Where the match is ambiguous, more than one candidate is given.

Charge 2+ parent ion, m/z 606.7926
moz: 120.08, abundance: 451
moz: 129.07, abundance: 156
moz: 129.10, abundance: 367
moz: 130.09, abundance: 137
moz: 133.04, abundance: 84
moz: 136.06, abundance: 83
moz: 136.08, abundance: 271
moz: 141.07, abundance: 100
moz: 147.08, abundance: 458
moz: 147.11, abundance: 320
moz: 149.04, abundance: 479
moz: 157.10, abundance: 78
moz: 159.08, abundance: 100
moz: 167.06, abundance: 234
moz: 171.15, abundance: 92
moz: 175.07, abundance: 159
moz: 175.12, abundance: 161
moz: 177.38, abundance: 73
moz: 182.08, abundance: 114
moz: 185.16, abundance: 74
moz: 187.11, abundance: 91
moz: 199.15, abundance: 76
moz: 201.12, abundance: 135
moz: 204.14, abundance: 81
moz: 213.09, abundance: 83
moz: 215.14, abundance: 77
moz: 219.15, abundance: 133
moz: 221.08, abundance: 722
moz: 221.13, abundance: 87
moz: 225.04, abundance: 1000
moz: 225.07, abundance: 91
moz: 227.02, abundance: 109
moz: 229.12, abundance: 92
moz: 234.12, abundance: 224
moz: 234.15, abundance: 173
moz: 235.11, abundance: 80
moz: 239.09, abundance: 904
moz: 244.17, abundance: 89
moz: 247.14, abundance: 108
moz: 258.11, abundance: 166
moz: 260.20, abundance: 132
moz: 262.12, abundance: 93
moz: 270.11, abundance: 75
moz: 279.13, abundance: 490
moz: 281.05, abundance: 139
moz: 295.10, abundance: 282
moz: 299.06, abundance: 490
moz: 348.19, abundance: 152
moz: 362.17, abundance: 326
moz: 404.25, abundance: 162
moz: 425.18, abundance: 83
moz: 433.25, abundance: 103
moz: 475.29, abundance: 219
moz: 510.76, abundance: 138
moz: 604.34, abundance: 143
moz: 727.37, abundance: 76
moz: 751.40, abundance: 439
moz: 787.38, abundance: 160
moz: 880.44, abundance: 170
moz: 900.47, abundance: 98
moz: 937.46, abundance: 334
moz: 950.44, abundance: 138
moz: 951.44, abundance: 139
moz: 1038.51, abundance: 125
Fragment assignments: 147.08 [a2] | 120.08 [F immonium] | 751.40 [y7] | 129.10 [y1-H2O] | 937.46 [y9] | 147.11 [y1] | 475.29 [y5] | 234.15 [y2] | 880.44 [y8] | 258.11 [b3-H2O] | 404.25 [y4] | 175.07 [b2] | 604.34 [y6] | 510.76 [y10-H2O++] | 130.09 [y1-NH3] | 1038.51 [y10]
Sequences that fit: {"SSTGEFEAGISK": "99%"}
Modified residues: none; Elemental formula: C51H81N13O21; Precursor mass error: +3.0 ppm; Cleavages seen: 9 of 11; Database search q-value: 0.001; Precursor neutral mass: 1211.571 Da; Cleavage: one end was not made by the enzyme; Order not shown by the fragments: G9-I10

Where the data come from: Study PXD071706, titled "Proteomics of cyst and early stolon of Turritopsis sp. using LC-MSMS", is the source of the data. The peptides come from proteins digested with trypsin. The peptide ions were fragmented by HCD; the mass spectrometer was LTQ Orbitrap.